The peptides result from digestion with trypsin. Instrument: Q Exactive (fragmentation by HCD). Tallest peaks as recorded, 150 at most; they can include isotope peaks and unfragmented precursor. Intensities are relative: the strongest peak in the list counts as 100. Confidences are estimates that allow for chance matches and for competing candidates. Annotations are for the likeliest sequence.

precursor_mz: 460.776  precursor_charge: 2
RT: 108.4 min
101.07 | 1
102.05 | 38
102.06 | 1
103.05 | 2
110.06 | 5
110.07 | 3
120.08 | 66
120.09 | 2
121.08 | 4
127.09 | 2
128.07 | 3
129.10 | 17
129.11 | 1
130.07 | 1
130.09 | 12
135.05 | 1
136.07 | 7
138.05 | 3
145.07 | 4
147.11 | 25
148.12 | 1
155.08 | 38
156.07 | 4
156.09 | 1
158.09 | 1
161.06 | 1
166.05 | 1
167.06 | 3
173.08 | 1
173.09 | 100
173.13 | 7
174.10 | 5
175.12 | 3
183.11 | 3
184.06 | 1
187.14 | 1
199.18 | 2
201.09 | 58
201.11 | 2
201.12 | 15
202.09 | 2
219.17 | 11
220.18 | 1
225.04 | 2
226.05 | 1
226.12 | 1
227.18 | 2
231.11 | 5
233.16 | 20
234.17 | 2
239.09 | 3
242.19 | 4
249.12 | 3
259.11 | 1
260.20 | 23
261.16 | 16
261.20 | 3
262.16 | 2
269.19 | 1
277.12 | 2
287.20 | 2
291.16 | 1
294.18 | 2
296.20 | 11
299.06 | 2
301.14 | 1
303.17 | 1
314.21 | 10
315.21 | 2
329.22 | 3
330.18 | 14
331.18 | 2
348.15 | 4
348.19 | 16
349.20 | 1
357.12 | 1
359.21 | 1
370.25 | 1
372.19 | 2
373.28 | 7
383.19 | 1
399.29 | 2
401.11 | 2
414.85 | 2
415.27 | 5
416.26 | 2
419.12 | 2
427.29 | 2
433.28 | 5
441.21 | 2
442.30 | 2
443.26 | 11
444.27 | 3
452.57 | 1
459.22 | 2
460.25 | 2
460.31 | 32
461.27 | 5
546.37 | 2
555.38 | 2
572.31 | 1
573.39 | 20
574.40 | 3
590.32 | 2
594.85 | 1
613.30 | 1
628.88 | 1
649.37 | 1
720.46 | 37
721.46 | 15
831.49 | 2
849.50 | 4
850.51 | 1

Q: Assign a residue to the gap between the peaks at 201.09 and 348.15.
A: Observed difference: 147.06. Matching residue: phenylalanine (F). Residue mass: 147.07.

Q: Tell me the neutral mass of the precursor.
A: 919.537 Da, found by subtracting 1.00728 from the m/z and multiplying the difference by 2.

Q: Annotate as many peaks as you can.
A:
102.05	Imm-E
120.08	Imm-F
121.08	Imm-F isotope
129.10	y1-H2O
130.09	y1-NH3
147.11	y1
148.12	y1 isotope
173.09	a2
173.13	LS-CO internal
174.10	a2 isotope
183.11	LS-H2O internal
199.18	LI-CO internal
201.09	b2
201.12	LS internal
202.09	b2 isotope
227.18	LI internal
233.16	FL-CO internal
234.17	FL-CO internal isotope
242.19	y2-H2O
249.12	EF-CO internal
259.11	EF-H2O internal
260.20	y2
261.16	FL internal
261.20	y2 isotope
262.16	FL internal isotope
277.12	EF internal
287.20	y5++
296.20	LSL-H2O internal
314.21	LSL internal
315.21	LSL internal isotope
330.18	FLS-H2O internal
331.18	FLS-H2O internal isotope
348.15	b3
348.19	FLS internal
349.20	FLS internal isotope
373.28	y3
427.29	LSLI internal
442.30	y4-H2O
555.38	y5-H2O
573.39	y5
574.40	y5 isotope
720.46	y6
721.46	y6 isotope
831.49	y7-H2O
849.50	y7
850.51	y7 isotope

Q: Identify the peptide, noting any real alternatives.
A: AEFLSLIK
P(correct): 98%

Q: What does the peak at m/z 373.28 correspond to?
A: m/z 373.28 is due to y3, that is, the last 3 residues (LIK), charge 1+.